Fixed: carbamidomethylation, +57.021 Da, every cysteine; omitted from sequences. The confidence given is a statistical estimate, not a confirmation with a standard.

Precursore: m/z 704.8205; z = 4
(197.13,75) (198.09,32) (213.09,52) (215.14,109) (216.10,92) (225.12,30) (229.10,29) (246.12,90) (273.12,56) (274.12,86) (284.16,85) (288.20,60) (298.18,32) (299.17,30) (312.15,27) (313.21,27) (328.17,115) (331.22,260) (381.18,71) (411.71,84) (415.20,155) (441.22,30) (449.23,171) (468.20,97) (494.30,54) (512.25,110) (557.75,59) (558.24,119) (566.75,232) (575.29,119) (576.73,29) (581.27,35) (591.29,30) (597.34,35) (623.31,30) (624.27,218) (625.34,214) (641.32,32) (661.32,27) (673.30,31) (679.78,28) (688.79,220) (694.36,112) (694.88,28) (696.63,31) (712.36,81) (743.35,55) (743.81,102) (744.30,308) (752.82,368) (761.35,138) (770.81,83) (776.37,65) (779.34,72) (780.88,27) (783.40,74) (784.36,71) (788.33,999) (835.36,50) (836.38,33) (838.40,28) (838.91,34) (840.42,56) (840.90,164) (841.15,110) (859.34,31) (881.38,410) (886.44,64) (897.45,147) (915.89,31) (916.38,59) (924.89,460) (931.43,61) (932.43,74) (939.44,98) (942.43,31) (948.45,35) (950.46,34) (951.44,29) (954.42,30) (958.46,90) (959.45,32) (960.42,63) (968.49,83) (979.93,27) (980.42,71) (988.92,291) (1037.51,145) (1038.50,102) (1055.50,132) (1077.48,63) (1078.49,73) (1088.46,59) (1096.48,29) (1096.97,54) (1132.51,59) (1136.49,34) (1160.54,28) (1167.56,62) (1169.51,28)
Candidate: MPVSPISQGASWAQEDQQDADEDRR
Confidence in the match: 90%
Runners-up: PMVSPISQGASWAQEDQQDADEDRR, 10%
These differ by one swap of neighbours.
Modifications: none
Molecular formula: C115H178N36O45S
Intensity explained: 71%
Protein: Mixed lineage kinase domain-like protein (MLKL, Q8NB16)
Order not fixed by the main ion series: M1-P2, Q17-D19, A20-D21, E22-D23
Peaks accounted for (first sequence): 197.13 (PV internal), 198.09 (SQ-H2O internal), 216.10 (SQ internal), 229.10 (b2), 246.12 (SW-CO internal), 273.12 (SQG internal), 274.12 (SW internal), 284.16 (PVS internal), 298.18 (SPI internal), 313.21 (y2-H2O), 328.17 (b3), 331.22 (y2), 381.18 (y6 2+), 415.20 (b4), 494.30 (PVSPI internal), 512.25 (b5), 557.75 (y9-H2O 2+), 558.24 (y9-NH3 2+), 566.75 (y9 2+), 575.29 (y4), 597.34 (a6), 624.27 (y10 2+), 625.34 (b6), 679.78 (y11-H2O 2+), 688.79 (y11 2+), 694.36 (b7-H2O), 712.36 (b7), 743.35 (y6-H2O), 743.81 (y12-H2O 2+), 744.30 (y12-NH3 2+), 752.82 (y12 2+), 761.35 (y6), 779.34 (y13-H2O 2+), 788.33 (y13 2+), 840.42 (b8), 859.34 (y7-NH3), 881.38 (y14 2+), 897.45 (b9), 915.89 (y15-H2O 2+), 916.38 (y15-NH3 2+), 924.89 (y15 2+), 950.46 (b10-H2O), 968.49 (b10), 988.92 (y17 2+), 1037.51 (b11-H2O), 1038.50 (b11-NH3), 1055.50 (b11), 1096.48 (y19 2+), 1132.51 (y9)

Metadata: Sample organism: Homo sapiens. Experimental condition: strain: LoVo. Protease: trypsin. Fragmentation: HCD.